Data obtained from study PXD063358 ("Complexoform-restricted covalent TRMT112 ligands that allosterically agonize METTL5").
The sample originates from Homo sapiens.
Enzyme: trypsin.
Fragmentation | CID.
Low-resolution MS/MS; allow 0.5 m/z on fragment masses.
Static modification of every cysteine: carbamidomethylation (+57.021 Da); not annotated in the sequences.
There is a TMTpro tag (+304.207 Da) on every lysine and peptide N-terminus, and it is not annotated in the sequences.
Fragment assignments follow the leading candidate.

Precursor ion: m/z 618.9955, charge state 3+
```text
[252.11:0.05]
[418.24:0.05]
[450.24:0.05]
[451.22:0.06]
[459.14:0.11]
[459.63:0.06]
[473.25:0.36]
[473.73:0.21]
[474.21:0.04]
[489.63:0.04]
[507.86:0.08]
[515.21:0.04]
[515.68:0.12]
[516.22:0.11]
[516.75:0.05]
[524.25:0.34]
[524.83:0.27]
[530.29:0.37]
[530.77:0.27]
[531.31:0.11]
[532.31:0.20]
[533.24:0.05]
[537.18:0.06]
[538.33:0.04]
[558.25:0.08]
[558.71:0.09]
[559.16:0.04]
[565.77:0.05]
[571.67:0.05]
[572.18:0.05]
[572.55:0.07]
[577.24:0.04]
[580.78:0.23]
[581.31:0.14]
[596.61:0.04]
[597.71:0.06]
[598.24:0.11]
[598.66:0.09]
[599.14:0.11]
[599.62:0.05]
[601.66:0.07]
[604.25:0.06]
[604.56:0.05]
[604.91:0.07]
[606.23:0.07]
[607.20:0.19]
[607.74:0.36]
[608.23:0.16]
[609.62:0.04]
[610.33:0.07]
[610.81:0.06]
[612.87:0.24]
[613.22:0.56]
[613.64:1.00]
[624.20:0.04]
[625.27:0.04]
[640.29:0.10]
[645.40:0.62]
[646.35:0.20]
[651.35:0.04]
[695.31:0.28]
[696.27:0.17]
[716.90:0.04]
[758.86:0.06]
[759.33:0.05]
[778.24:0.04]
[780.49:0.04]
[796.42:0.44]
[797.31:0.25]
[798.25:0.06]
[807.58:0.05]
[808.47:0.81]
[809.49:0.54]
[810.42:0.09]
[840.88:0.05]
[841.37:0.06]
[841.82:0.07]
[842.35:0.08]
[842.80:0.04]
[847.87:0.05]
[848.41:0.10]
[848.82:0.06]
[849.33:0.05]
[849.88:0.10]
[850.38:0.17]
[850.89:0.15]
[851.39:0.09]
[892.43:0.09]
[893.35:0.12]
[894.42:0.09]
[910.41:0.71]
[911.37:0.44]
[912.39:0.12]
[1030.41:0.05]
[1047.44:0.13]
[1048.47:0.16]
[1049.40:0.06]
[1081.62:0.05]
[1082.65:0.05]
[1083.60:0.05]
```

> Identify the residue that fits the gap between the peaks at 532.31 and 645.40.
gap=113.09; residue=leucine or isoleucine (L/I); residue mass=113.08

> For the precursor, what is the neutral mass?
1853.965 Da = 3 × (m/z − 1.00728).

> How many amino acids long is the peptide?
A total of 13 residues.

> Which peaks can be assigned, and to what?
418.24 (b1), 473.25 (b5²⁺), 524.25 (y9²⁺), 530.29 (b6²⁺), 532.31 (b2), 533.24 (b2 isotope), 537.18 (y4), 580.78 (b7²⁺), 613.22 (precursor-H2O³⁺), 624.20 (y5), 645.40 (b3), 646.35 (b3 isotope), 695.31 (y6), 716.90 (b10²⁺), 796.42 (y7), 797.31 (y7 isotope), 808.47 (b4), 809.49 (b4 isotope), 840.88 (b12²⁺), 892.43 (y8-H2O), 893.35 (y8-NH3), 894.42 (y8-NH3 isotope), 910.41 (y8), 911.37 (y8 isotope), 1047.44 (y9)

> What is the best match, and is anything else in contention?
1. INIYHNTASNTFR, 99%

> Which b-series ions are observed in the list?
b1, b2, b3, b4, b5, b6, b7, b10 and b12.

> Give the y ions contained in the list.
y4, y5, y6, y7, y8 and y9.

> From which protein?
Ena/VASP-like protein (EVL, Q9UI08), residues 36 to 48.

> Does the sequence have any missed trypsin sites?
None present.